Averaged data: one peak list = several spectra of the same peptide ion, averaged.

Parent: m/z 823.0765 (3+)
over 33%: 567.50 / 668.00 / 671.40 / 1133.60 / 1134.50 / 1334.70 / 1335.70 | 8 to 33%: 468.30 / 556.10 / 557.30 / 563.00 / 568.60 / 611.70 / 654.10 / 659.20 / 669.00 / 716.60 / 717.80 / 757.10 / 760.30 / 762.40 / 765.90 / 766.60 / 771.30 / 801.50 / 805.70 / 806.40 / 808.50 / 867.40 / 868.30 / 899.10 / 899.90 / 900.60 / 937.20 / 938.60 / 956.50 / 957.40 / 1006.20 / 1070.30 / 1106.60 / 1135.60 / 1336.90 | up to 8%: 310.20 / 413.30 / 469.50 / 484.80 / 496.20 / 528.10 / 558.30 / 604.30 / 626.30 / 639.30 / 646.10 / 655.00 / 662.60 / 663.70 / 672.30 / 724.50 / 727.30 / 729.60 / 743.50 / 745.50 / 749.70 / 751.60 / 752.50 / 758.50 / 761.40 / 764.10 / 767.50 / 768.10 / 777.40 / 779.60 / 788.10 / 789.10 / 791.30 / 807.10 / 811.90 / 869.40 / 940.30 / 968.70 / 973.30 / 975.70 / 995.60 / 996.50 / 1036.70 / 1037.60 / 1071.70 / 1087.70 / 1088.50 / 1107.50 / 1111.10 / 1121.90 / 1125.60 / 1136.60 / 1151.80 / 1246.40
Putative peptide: TFAHVDPVKEPIPVIPTC[Carbamidomethyl]HYM[Oxidation] - near certain
Molecular formula: C113H171N27O31S2 | Organism: Escherichia coli
Marked peaks: 626.30 is y(4), 727.30 is y(5) +T, 937.20 is y(7) +IP, 1133.60 is y(9) +PV, 899.10 is y(15)++, 956.50 is y(16)++ +D, 1006.20 is y(17)++ +V, 556.10 is b(5), 671.40 is b(6) +D, 867.40 is b(8) +PV, 995.60 is b(9) +K, 563.00 is b(10)++ +E, 611.70 is b(11)++ +P, 1334.70 is b(12) +I, 668.00 is b(12)++, 716.60 is b(13)++ +P, 765.90 is b(14)++ +V, 1070.30 is b(19)++, 1151.80 is b(20)++ +Y, 1106.60 is b(10)-H2O, 757.10 is b(14)-H2O++, 567.50 is y(14)+++ or y(9)++, 868.30 is b(8) 13C, 1107.50 is b(10)-H2O 13C, 1134.50 is y(9) 13C, 1335.70 is b(12) 13C

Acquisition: The sample originates from Escherichia coli. Which fragmentation method? CID. Fragments were measured at unit resolution, so match them within 0.5 m/z.